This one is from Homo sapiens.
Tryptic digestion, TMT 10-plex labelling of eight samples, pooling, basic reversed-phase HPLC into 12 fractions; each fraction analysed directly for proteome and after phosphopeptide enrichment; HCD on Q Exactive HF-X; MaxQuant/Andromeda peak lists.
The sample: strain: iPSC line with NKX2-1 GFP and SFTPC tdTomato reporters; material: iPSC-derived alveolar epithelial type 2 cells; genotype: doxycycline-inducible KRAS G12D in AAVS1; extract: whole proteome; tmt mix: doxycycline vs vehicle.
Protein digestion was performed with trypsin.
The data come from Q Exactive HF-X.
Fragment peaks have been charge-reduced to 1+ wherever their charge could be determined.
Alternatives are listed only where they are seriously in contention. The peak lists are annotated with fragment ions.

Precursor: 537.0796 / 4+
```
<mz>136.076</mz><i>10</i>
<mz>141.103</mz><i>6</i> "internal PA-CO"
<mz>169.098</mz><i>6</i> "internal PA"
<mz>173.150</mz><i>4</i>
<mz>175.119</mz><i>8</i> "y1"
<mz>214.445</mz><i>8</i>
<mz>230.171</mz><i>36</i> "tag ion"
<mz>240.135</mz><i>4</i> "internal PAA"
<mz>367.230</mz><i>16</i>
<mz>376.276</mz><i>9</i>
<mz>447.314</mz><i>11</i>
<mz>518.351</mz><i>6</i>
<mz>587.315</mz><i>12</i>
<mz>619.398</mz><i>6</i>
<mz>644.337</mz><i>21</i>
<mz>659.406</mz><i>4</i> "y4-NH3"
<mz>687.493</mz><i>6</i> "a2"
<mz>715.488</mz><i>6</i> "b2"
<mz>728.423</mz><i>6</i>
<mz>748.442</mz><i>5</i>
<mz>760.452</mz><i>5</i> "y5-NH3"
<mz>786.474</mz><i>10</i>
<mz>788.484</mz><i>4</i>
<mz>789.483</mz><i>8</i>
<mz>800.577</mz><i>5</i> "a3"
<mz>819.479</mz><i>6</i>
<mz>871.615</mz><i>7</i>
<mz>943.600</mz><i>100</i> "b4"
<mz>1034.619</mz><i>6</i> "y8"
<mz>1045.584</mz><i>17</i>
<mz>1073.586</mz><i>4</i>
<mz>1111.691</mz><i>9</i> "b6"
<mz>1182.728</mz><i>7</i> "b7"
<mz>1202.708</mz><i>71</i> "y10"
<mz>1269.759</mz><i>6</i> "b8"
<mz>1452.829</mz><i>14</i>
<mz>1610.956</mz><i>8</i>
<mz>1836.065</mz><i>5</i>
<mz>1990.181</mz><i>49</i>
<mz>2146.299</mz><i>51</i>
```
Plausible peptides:
1. (+229.16)-QK(+229.16)LDPAASVTGSK(+229.16)R	99%
Modified residues: a TMT 6/10/11-plex tag on the N-terminus, a TMT 6/10/11-plex tag on K2 and a TMT 6/10/11-plex tag on K13
Calculated monoisotopic mass: 2144.2886 Da
Matched intensity: 49%
Bond coverage: 6 of 13
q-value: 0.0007
Protein match: Proliferation marker protein Ki-67 (MKI67, P46013)
Protein's organism: Homo sapiens
Neutral mass: 2144.289 Da
Residues whose order the peaks leave open: Q1-K2, L3-D4, P5-A6, V9-K13